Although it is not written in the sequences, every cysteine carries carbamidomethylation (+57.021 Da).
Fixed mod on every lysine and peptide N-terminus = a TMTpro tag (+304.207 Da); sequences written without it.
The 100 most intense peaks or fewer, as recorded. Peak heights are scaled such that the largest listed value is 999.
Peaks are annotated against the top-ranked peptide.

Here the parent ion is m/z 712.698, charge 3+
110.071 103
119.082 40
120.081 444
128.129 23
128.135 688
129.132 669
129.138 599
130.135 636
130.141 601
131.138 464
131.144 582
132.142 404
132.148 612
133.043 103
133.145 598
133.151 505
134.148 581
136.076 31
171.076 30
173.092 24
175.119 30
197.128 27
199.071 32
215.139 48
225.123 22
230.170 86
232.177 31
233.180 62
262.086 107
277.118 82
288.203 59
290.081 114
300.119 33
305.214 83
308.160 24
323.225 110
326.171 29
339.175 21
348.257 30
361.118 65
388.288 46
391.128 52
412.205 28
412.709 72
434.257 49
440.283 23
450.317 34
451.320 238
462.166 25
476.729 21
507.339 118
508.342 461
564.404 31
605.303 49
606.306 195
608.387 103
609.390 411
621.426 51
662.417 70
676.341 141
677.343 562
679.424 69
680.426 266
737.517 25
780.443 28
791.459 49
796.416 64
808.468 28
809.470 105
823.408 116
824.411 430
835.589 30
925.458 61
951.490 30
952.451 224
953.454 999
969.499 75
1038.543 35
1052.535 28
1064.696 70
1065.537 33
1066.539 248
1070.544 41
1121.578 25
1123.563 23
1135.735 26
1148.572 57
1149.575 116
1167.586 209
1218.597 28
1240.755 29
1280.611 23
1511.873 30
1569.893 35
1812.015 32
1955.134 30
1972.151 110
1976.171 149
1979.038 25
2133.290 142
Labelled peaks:
y1 451.320
y2 508.342
y3 609.390
y4 680.426
y5 809.470
y6 969.499
y7 1070.544
y12^2 823.408
b1 434.257
b3 606.306
b4 677.343
b5 824.411
b6 953.454
b7 1066.539
b8 1167.586
y4-18 662.417
y5-18 791.459
y6-18 951.490
y7-18 1052.535
b8-18 1149.575
a5 796.416
a6 925.458
a7 1038.543
internal-AT 173.092
internal-LT-18 197.128
internal-LT 215.139
internal-TC 262.086
internal-FE 277.118
internal-CE 290.081
internal-CEA 361.118
internal-TCE 391.128
internal-TCEA 462.166
immonium F 120.081
immonium C(cam) 133.043
intact tag 305.214
reporter ion 128.129
reporter ion 128.135
reporter ion 129.132
reporter ion 129.138
reporter ion 130.135
reporter ion 130.141
reporter ion 131.138
reporter ion 131.144
reporter ion 132.142
reporter ion 132.148
reporter ion 133.145
reporter ion 133.151
reporter ion 134.148
Proposed sequence: EGDAFELTCEATGK
Confidence: 99%
Explained intensity: 82%
Cleavages seen: 13 of 13
From protein: Cell adhesion molecule 1 (Cadm1, Q6AYP5)
Position in protein: 262-275
Species: Rattus norvegicus
Neutral mass: 2135.072 Da

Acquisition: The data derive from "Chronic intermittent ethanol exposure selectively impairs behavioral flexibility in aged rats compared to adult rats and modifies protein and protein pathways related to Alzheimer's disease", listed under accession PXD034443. Species of origin: Rattus norvegicus. Sample conditions: material: hippocampus; time: aged (70 weeks old at start); tmt mix: ethanol gavage and water gavage rats; fraction: 14. Protease for the digest: trypsin. Acquired on Q Exactive HF.